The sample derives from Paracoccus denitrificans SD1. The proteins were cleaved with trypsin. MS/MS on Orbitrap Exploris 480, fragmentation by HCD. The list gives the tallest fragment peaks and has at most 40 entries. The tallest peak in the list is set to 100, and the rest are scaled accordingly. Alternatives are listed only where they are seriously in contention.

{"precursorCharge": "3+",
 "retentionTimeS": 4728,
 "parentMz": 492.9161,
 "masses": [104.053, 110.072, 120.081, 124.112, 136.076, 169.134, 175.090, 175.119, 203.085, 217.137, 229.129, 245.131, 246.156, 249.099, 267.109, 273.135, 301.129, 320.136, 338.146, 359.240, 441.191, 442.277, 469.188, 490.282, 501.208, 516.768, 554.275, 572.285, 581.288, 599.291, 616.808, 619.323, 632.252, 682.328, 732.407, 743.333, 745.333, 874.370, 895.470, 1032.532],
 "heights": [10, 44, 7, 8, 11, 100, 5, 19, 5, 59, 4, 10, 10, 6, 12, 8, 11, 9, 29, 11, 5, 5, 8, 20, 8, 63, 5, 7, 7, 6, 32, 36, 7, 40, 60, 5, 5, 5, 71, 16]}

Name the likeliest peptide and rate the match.
1. LMAEHYLEMLAR (confidence 0.99)

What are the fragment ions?
104.053 is imm(M); 110.072 is imm(H); 136.076 is imm(Y); 175.090 is internal MA-CO; 175.119 is y1; 203.085 is internal MA; 217.137 is a2; 229.129 is y2-NH3; 245.131 is b2; 246.156 is y2; 249.099 is internal EH-H2O; 267.109 is internal EH; 273.135 is internal HY-CO; 301.129 is internal HY; 320.136 is internal AEH-H2O; 338.146 is internal AEH; 359.240 is y3; 469.188 is internal MAEH; 490.282 is y4; 501.208 is internal AEHY; 516.768 is y8(2+); 572.285 is y9-H2O(2+); 581.288 is y9(2+); 616.808 is y10(2+); 619.323 is y5; 682.328 is y11(2+); 732.407 is y6; 745.333 is b6; 895.470 is y7; 1032.532 is y8